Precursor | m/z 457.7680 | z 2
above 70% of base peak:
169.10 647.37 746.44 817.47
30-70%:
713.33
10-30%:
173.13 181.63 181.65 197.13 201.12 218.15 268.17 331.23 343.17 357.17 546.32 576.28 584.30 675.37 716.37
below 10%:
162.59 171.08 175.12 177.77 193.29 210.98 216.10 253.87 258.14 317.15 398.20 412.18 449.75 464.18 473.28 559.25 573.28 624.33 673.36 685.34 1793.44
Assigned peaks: y2 (218.15), y3 (331.23), y5 (546.32), y6 (647.37), y7 (746.44), y8 (817.47), b2 (169.10), b3 (268.17), b6 (584.30), y2-NH3 (201.12), SQ internal (216.10), TSQ internal (317.15)
Proposed peptide: PAVTSQLAK (99%)
Elemental formula: C40H71N11O13
Calculated mass: 913.5233 Da
Bond coverage: 6 of 8
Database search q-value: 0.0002
Protein match: Aspartate aminotransferase, cytoplasmic (AAT2, P23542)
Species: Saccharomyces cerevisiae
Measured neutral mass: 913.521 Da

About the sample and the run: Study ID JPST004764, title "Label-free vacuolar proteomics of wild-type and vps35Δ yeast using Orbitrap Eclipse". In terms of species, the sample is from Saccharomyces cerevisiae. Sample conditions: strain: BY4741; material: isolated vacuoles; genotype: wild type; time: stationary phase. Digestion: trypsin. Spectra were recorded on Orbitrap Eclipse using HCD fragmentation.